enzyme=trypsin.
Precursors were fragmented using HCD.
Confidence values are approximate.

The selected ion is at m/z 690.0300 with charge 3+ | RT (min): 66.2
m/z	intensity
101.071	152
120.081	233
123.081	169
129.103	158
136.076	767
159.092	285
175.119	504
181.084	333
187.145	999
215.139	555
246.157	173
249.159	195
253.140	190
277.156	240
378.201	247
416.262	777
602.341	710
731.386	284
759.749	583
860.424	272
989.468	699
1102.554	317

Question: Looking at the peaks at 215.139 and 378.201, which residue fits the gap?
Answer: The residue mass of tyrosine (Y) is 163.063, which matches the gap of 163.062.

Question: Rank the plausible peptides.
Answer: TLYLLYAQLEEEWGLAR (0.99)

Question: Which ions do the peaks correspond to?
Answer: 101.071 [Imm-Q]; 136.076 [Imm-Y]; 159.092 [Imm-W]; 175.119 [y1]; 187.145 [a2]; 215.139 [b2]; 246.157 [y2]; 249.159 [int. LY-CO]; 277.156 [int. LY]; 378.201 [b3]; 416.262 [y4]; 602.341 [y5]; 731.386 [y6]; 860.424 [y7]; 989.468 [y8]; 1102.554 [y9]

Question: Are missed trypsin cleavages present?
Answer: No missed sites.

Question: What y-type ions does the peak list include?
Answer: y1, y2, y4, y5, y6, y7, y8 and y9.

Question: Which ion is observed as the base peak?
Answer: The peak at m/z 187.145 belongs to a2, i.e. the first 2 residues (TL), charge 1+, minus CO.

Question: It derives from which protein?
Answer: Pre-mRNA-splicing factor SYF1 (XAB2, Q9HCS7, Homo sapiens), residues 594 to 610.